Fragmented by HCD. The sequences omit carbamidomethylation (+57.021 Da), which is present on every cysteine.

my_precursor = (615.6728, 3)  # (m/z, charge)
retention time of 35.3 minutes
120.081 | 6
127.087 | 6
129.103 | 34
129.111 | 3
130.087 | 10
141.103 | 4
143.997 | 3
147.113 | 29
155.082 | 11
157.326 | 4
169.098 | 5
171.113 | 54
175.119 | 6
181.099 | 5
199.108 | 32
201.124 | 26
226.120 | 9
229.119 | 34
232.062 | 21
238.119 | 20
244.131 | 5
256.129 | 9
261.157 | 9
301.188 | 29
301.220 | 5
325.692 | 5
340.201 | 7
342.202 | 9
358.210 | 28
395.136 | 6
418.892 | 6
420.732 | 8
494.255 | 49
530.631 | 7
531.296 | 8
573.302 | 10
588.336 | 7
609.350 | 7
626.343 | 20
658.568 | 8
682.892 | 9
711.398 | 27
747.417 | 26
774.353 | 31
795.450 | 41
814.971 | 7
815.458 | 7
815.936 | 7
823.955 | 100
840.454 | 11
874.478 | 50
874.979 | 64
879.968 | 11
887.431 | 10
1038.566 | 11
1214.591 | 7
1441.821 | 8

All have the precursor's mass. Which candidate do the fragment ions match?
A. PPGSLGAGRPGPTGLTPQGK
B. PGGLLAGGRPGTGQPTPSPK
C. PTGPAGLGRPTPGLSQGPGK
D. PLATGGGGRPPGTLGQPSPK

Answer: C

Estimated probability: 99%
What each peak is: 127.087 int GP-CO; 129.103 y1-H2O; 130.087 y1-NH3; 141.103 int PA-CO; 147.113 y1; 155.082 int GP; 169.098 int PA; 171.113 a2; 181.099 b2-H2O; 199.108 b2; 201.124 int LS; 226.120 int GPA; 238.119 b3-H2O; 256.129 b3; 301.188 y3; 340.201 y4-H2O; 358.210 y4; 420.732 y9^2; 530.631 y17^3; 573.302 y6; 626.343 y13^2; 682.892 y14^2; 711.398 y15^2; 795.450 y17^2; 823.955 y18^2; 840.454 y9; 874.478 y19^2; 874.979 y19^2 13C; 1038.566 y11